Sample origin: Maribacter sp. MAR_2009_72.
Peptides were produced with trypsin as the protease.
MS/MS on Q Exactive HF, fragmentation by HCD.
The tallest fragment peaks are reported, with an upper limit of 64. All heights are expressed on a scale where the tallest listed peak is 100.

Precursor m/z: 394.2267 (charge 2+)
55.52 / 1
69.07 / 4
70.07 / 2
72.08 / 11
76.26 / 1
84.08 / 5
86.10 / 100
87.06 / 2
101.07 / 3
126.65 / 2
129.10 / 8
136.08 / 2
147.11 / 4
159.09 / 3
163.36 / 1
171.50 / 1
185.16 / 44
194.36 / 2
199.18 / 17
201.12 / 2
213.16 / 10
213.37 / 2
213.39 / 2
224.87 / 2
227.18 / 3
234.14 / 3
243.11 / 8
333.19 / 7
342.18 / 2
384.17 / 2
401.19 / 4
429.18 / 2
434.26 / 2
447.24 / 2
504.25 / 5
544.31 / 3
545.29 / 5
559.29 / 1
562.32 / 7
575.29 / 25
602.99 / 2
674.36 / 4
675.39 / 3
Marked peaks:
  147.11 y1
  333.19 y2
  447.24 y3
  504.25 y4
  575.29 y5
  674.36 y6
  213.16 b2
  129.10 y1-H2O
  185.16 a2
  243.11 internal-AGN
  342.18 internal-VAGN
  72.08 Imm-V
  84.08 Imm-K-NH3
  86.10 Imm-L/I
  87.06 Imm-N
  159.09 Imm-W
Candidate: IVAGNWK
Reliability: confident, 99%
PTMs: none | Calculated monoisotopic mass: 786.4388 Da | Matched intensity: 75% | Observed mass: 786.439 Da | Stretches of unproven order: none